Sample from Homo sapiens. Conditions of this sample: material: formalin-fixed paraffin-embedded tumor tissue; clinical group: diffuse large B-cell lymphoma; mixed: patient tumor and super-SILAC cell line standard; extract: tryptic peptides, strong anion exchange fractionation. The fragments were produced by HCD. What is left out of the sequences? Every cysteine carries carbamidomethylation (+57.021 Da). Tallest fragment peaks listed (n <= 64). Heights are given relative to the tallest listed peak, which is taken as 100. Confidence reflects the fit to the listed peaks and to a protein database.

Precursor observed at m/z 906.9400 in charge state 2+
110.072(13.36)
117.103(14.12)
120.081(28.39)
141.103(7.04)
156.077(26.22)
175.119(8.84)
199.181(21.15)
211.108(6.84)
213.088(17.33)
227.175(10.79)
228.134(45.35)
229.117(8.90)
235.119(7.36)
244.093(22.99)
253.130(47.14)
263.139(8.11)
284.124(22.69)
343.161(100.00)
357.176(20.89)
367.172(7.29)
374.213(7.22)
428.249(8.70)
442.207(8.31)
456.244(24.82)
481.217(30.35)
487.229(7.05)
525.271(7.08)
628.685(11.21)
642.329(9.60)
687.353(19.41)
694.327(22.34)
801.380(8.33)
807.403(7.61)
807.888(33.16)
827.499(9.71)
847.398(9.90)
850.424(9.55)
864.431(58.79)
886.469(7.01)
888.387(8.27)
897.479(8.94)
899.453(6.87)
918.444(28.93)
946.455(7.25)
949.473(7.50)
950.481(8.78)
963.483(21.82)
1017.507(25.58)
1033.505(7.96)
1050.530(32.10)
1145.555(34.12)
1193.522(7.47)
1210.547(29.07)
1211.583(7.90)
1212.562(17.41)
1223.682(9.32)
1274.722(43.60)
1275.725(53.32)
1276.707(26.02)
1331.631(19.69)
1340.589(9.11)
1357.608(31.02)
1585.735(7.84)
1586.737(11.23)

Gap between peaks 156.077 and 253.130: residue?
Difference 97.053, in line with proline (P) (residue mass 97.053).

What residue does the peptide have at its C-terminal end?
That is histidine (H).

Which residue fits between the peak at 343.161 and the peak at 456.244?
The residue matching the gap of 113.083 is leucine or isoleucine (L/I), residue mass 113.084.

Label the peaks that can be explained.
m/z 110.072: immonium H
m/z 120.081: immonium F
m/z 156.077: y1
m/z 211.108: b2-NH3
m/z 228.134: b2
m/z 229.117: internal DL
m/z 235.119: y2-H2O
m/z 244.093: internal QD
m/z 253.130: y2
m/z 343.161: b3
m/z 357.176: internal QDL
m/z 367.172: y3
m/z 428.249: a4
m/z 442.207: internal NVNN
m/z 456.244: b4
m/z 481.217: y4
m/z 694.327: y6
m/z 807.403: y7
m/z 847.398: y8-NH3
m/z 864.431: y8
m/z 963.483: y9
m/z 1033.505: y10-NH3
m/z 1050.530: y10
m/z 1193.522: y11-NH3
m/z 1210.547: y11
m/z 1340.589: y12-NH3
m/z 1357.608: y12
m/z 1585.735: y14
m/z 1586.737: y14 13C

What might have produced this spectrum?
{"VQDLFCSVGLNVNNPH": "99%"}

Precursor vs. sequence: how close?
The calculated m/z is 906.9385, so the error is +1.6 ppm.

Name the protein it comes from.
Structural maintenance of chromosomes protein 2 (SMC2, O95347), residues 127 to 142.